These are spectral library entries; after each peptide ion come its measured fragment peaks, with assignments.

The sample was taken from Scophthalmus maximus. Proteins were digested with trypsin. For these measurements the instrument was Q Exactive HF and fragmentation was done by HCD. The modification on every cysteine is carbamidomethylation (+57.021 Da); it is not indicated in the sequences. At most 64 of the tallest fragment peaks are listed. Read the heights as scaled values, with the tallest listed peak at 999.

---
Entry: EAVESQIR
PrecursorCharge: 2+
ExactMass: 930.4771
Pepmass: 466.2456
productMz: [110.07,119.08,129.10,130.09,131.12,136.08,143.12,145.10,147.11,155.08,157.13,171.08,173.09,175.12,183.08,185.13,185.17,189.09,195.08,201.09,201.12,204.13,217.08,229.12,230.11,254.15,282.14,288.20,290.15,303.20,329.18,349.67,365.16,389.21,400.22,406.73,416.26,427.23,457.24,489.30,502.25,503.30,504.24,534.29,549.25,561.28,603.35,614.32,619.27,632.34,659.35,677.30,684.40,702.41,715.41,716.39,729.32,730.30,731.41,732.40,747.33,759.43,760.41,813.44]
h: [489,519,607,133,131,145,364,309,199,106,847,155,397,586,135,207,124,118,234,230,132,329,101,126,824,153,104,134,121,226,115,107,192,129,133,156,124,261,126,142,191,692,131,167,137,208,373,269,368,999,199,177,114,893,106,114,107,245,411,118,674,214,122,128]
annotation: [null,null,null,null,null,null,null,null,null,null,null,null,"a(2)+","y(1)+","b(2)-H2O+",null,null,null,null,"b(2)+",null,null,null,null,null,null,"b(3)-H2O+","y(2)+",null,null,null,null,null,null,null,null,"y(3)+",null,"p-H2O++",null,null,"y(4)+",null,null,null,null,null,"y(5)-H2O+",null,"y(5)+",null,null,null,null,null,null,null,null,"y(6)+",null,null,null,null,null]
P(correct): 0.99

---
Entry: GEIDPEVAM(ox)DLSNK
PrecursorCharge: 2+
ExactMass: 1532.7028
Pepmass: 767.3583
productMz: [110.07,120.08,124.40,129.10,130.09,136.08,141.07,147.11,159.08,175.12,187.07,199.11,201.12,213.09,227.10,229.12,261.12,261.16,272.16,300.16,302.10,326.17,342.13,348.19,415.18,441.20,461.27,512.24,528.28,551.27,560.16,560.27,561.28,576.30,617.78,618.29,641.27,647.37,659.27,723.33,730.38,735.38,735.86,740.34,750.35,757.86,758.38,794.37,829.44,893.44,909.44,924.47,958.48,974.43,1006.53,1022.50,1055.54,1101.53,1107.52,1119.54,1161.50,1170.56,1234.57,1347.67]
h: [56,40,51,160,33,84,65,90,202,40,494,48,49,41,119,146,49,67,43,148,36,89,90,117,139,38,76,63,76,38,36,999,53,72,91,52,40,38,49,98,103,51,114,107,35,35,82,405,53,244,31,48,33,36,32,119,279,36,35,874,38,104,302,37]
annotation: [null,null,null,"y(1)-H2O+","y(1)-NH3+",null,null,"y(1)+","a(2)+",null,"b(2)+","int(PE-CO)","int(LS)","int(DP)","int(PE)","int(ID)",null,"y(2)+","a(3)+","b(3)+",null,"int(IDP)","int(DPE)","y(3)+","b(4)+","int(DPEV)","y(4)+","b(5)+",null,"y(10)-H2O++",null,"y(10)++",null,"y(5)+","y(11)++",null,"b(6)+",null,"int(PEVAM(ox)D)","y(6)+","y(7)-CH4SO+",null,null,"b(7)+",null,null,null,"y(7)+","y(8)-CH4SO+","y(8)+",null,null,null,null,null,"y(9)+","y(10)-CH4SO+","y(10)-H2O+",null,"y(10)+",null,"y(11)-CH4SO+","y(11)+","y(12)+"]
P(correct): 0.99

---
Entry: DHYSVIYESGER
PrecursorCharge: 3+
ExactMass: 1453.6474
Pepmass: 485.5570
productMz: [110.07,115.05,120.08,129.10,136.08,143.12,147.11,172.07,175.12,185.09,186.09,189.10,197.13,213.09,215.14,228.13,243.11,243.13,246.18,253.09,300.13,361.18,368.19,379.21,385.22,396.19,401.20,407.20,413.21,416.16,427.74,436.23,444.26,448.22,449.21,481.28,498.31,501.28,503.19,526.30,557.34,559.24,577.26,584.24,585.24,602.26,626.28,629.34,659.37,660.37,670.43,715.34,725.35,728.39,733.44,740.32,742.42,757.42,774.40,775.39,801.39,857.44,858.43,871.45]
h: [74,55,55,115,527,182,120,87,230,230,192,175,57,107,216,72,57,110,207,118,248,71,143,84,103,124,65,72,178,88,84,695,999,267,50,67,79,66,71,61,638,63,256,258,60,159,123,72,81,88,571,126,87,334,77,256,49,367,166,52,162,124,49,175]
annotation: ["Imm-H",null,null,null,"Imm-Y",null,null,null,"y(1)+",null,null,null,null,null,null,null,null,null,null,"b(2)+",null,"y(3)+",null,null,null,null,null,null,null,"b(3)+",null,null,null,"y(4)+",null,null,null,null,"b(4)+",null,null,"y(5)-H2O+","y(5)+","b(5)-H2O+",null,"b(5)+",null,null,null,null,null,"b(6)+",null,null,null,"y(6)+",null,null,null,null,null,null,null,null]
P(correct): 0.99

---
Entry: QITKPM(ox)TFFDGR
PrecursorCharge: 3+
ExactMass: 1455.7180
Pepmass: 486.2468
productMz: [110.07,120.08,129.07,129.10,132.08,136.08,143.12,147.11,173.13,175.12,183.11,196.14,197.13,200.14,201.12,214.15,215.14,217.10,221.13,230.15,232.14,235.11,242.19,243.11,243.14,245.10,256.20,288.20,317.19,347.17,372.22,379.69,427.74,458.91,474.24,477.24,480.24,493.72,494.23,546.30,557.77,572.36,604.30,608.30,617.34,618.33,632.30,641.30,660.37,689.39,701.40,730.42,731.41,742.35,745.40,757.42,758.38,761.40,802.48,854.47,860.45,868.46,922.44,986.44]
h: [132,999,154,785,118,204,636,176,170,241,99,211,543,111,218,286,275,112,145,203,831,90,99,265,222,98,374,105,111,232,131,159,105,327,92,98,944,576,807,128,137,108,100,252,470,268,105,283,116,769,103,529,450,252,179,130,93,94,260,135,180,109,155,210]
annotation: [null,"Imm-F",null,null,null,null,null,null,null,"y(1)+",null,null,null,null,null,"a(2)+",null,null,null,null,"y(2)+",null,null,null,null,null,null,null,null,"y(3)+",null,null,null,null,"int(TKPM(ox))",null,"p-H2O+++","y(8)++","y(4)+",null,"y(9)++",null,null,"y(10)++",null,null,null,"y(5)+",null,null,null,null,null,"y(6)+",null,null,null,null,null,null,null,null,"y(8)-CH4SO+","y(8)+"]
P(correct): 0.99

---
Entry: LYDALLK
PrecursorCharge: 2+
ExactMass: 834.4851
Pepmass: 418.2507
productMz: [110.07,120.08,127.05,129.10,130.09,136.08,145.06,147.11,159.09,166.06,173.13,175.12,185.13,187.07,187.14,199.11,199.18,201.12,202.12,211.18,215.14,223.16,234.12,244.13,249.16,251.15,260.20,272.13,288.20,299.16,300.16,321.16,338.18,350.13,360.71,361.21,373.28,376.19,392.18,399.23,400.23,435.23,444.25,444.32,451.27,460.25,463.22,477.24,491.26,522.29,559.34,564.35,581.32,582.33,583.34,584.34,596.18,597.31,606.34,621.36,629.22,721.42,722.41,868.45]
h: [325,184,41,201,59,721,79,181,64,112,111,296,45,43,74,97,45,90,50,46,75,102,112,603,511,172,201,112,43,96,269,59,106,219,155,420,54,39,46,44,72,107,62,99,186,65,95,51,44,76,657,999,94,66,285,477,47,84,103,149,46,51,916,45]
annotation: [null,null,null,"y(1)-H2O+","y(1)-NH3+","Imm-Y",null,"y(1)+",null,null,null,null,null,null,null,null,null,null,null,null,null,null,null,null,"a(2)+",null,"y(2)+",null,null,null,"int(DAL)",null,null,"int(YDA)",null,null,"y(3)+",null,"b(3)+",null,null,null,null,"y(4)+",null,null,"b(4)+",null,null,null,"y(5)+",null,null,null,null,null,null,null,null,null,null,null,"y(6)+",null]
P(correct): 0.99